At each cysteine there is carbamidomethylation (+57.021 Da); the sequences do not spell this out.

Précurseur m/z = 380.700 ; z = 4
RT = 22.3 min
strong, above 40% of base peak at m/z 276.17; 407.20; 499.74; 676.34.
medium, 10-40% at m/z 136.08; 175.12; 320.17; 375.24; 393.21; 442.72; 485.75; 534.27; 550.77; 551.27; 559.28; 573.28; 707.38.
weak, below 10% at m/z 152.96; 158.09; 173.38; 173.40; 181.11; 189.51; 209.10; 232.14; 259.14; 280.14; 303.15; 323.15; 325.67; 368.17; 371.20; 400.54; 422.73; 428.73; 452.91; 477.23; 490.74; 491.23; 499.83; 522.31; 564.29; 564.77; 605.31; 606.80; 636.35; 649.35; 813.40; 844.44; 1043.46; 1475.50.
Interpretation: YRVDAAHANFVTR
Certainty: 99%
Could also be: -
Calculated monoisotopic mass: 1518.7692 Da
Bonds covered: 12 of 12
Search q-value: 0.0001
Source protein: Guanosine-5'-triphosphate,3'-diphosphate pyrophosphatase (gppA, A0A0D8FYW8)
Location: 332-344
Organism: Ferrimicrobium acidiphilum
Observed mass: 1518.771 Da
Stretches of unproven order: none
Peaks accounted for: 136.08 (Imm-Y), 158.09 (y_1-NH3), 175.12 (y_1), 181.11 (int. AH-CO), 209.10 (int. AH), 259.14 (y_2-NH3), 276.17 (y_2), 280.14 (int. AAH), 303.15 (b_2-NH3), 320.17 (b_2), 323.15 (int. HAN), 371.20 (int. RVD), 375.24 (y_3), 407.20 (b_7++), 422.73 (y_7++), 442.72 (b_8++), 452.91 (y_12+++), 490.74 (b_9-H2O++), 491.23 (b_9-NH3++), 499.74 (b_9++), 522.31 (y_4), 534.27 (b_4), 551.27 (y_10++), 573.28 (b_10++), 605.31 (b_5), 636.35 (y_5), 676.34 (b_6), 707.38 (y_6), 813.40 (b_7), 844.44 (y_7)

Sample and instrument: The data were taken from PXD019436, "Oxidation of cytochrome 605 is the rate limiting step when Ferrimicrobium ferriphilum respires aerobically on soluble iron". The sample was prepared from Ferrimicrobium acidiphilum DSM 19497. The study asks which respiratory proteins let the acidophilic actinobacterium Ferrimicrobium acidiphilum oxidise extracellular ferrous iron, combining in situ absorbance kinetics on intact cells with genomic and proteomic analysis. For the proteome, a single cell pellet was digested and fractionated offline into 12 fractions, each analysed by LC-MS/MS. The sample: run type: fraction series; strain: DSM 19497; material: cells; fraction: basic reverse phase fraction 09. Proteolysis was carried out with trypsin. Acquisition details: instrument Orbitrap Fusion, fragmentation HCD.